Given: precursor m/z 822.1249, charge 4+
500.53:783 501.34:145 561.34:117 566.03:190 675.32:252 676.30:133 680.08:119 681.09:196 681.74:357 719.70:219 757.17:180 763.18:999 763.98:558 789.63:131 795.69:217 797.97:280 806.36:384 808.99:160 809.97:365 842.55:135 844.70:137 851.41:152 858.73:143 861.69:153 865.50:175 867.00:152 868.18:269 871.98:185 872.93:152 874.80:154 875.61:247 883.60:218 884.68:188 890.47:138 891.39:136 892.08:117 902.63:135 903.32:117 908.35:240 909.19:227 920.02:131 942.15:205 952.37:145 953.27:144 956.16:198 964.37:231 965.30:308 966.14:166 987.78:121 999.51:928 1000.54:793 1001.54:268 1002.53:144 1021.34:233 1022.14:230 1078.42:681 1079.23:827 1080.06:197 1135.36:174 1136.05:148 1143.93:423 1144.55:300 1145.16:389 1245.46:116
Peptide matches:
  ADNNFNKEQQN[+0.9840]AFYEILN[+0.9840]MPNLNEEQR - 0.15
  ADNNFNKEQQ[+0.9840]NAFYEILN[+0.9840]MPNLNEEQR - 0.10
  ADNNFNKEQ[+0.9840]QNAFYEILN[+0.9840]MPNLNEEQR - 0.10
The doubt is over which residue is modified.
Neutral mass: 3284.470 Da
Peak identities for the first candidate: y_8^2+ = 500.53, y_4 = 561.34, y_5 = 675.32, y_7 = 902.63, b_16^2+ = 964.37, y_8 = 999.51, b_17^2+ = 1021.34, b_18^2+ = 1078.42, b_19^2+ = 1143.93, y_10 = 1245.46

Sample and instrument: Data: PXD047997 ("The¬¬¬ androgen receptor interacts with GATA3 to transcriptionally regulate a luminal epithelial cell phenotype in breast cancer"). Source species: Homo sapiens. Recorded for this sample: material: breast cancer cell line chromatin; extract: chromatin immunoprecipitation (RIME). Digestion enzyme: trypsin. Spectra from LTQ Orbitrap Velos, fragmentation method CID. Fragment masses are of low resolution, good to about 0.5 m/z.